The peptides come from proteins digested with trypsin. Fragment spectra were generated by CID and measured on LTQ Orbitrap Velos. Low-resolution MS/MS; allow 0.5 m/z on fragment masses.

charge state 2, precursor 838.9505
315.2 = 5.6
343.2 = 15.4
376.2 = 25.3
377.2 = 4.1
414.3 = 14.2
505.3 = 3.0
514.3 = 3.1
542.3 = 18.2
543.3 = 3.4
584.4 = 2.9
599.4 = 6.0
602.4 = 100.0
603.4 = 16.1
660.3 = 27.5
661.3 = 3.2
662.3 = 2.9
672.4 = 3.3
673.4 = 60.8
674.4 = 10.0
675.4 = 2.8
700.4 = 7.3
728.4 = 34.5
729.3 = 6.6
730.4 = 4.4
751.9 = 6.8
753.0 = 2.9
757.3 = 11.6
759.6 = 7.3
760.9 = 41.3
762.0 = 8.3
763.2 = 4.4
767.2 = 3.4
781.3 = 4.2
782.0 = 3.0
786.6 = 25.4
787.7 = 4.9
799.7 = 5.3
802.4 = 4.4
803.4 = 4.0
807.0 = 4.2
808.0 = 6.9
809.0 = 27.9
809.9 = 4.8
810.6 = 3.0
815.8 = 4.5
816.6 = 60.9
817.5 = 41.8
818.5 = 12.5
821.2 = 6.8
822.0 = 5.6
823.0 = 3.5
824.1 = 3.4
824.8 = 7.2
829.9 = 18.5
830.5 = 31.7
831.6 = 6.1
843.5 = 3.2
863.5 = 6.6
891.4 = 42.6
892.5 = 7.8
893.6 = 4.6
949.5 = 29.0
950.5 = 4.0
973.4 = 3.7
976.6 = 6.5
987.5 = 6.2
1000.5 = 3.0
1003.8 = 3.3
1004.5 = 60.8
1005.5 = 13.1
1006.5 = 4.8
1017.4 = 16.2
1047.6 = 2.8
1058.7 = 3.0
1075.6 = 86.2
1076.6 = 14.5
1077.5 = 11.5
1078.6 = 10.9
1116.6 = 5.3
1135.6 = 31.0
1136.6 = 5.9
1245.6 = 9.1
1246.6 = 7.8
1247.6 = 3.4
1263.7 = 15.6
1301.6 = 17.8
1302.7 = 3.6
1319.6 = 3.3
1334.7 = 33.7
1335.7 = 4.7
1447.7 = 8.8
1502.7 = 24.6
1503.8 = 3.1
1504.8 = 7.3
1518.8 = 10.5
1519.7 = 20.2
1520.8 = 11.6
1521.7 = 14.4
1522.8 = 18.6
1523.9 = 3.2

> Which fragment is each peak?
1017.4 -> y8, 602.4 -> y10^2, 1334.7 -> y11, 343.2 -> b1, 660.3 -> b4, 987.5 -> b7, 1116.6 -> b8, 1245.6 -> b9, 1502.7 -> b11, 414.3 -> y3-18, 672.4 -> y5-18, 802.4 -> y6-17, 1000.5 -> y8-17, 315.2 -> a1, 829.9 -> parent-18^2, 661.3 -> b4 iso1, 1246.6 -> b9 iso1, 1335.7 -> y11 iso1, 1503.8 -> b11 iso1

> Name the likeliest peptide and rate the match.
[TMT6plex]-LMADVVEEETRR
Certainty: confident
Also possible: nothing close